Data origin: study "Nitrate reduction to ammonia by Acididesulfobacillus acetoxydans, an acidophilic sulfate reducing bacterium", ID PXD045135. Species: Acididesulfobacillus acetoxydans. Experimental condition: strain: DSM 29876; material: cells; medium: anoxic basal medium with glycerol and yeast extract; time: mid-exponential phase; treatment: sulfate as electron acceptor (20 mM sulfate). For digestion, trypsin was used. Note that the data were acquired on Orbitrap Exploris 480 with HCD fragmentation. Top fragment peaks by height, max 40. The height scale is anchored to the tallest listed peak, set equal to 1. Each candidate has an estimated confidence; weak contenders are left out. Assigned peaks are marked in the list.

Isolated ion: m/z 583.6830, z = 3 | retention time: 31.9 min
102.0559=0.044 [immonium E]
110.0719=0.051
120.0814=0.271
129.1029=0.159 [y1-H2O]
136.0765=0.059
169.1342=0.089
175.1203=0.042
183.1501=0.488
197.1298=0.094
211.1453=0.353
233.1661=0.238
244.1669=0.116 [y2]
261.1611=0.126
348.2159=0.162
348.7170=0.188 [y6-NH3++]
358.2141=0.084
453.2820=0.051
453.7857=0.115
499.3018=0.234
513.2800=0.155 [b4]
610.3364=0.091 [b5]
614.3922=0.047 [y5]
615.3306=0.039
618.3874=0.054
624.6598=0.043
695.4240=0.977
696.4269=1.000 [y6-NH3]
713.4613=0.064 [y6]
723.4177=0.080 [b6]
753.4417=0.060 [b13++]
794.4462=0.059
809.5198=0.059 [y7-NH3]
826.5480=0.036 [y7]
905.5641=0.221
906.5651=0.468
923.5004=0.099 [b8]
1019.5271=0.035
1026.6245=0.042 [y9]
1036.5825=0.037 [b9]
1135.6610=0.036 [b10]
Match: RLQDPLAELVKIEPK
Match confidence: very strong, 99%
Modifications: none
Molecular formula: C79H137N21O23
Error: +4.3 ppm
Explained intensity: 35%
From protein: Protein tex (DEACI_0626, A0A8S0WX42)
Organism: Acididesulfobacillus acetoxydans
Measured neutral mass: 1748.027 Da
Residues the ladder does not order: R1-D4, A7-E8, K11-E13, P14-K15
Probably co-isolated: FLPLPVPQVR/2 at m/z 583.36, with y1 (175.1203); b2 (261.1611); b3 (358.2141); y4 (499.3018); y6 (695.4240); y8 (905.5641)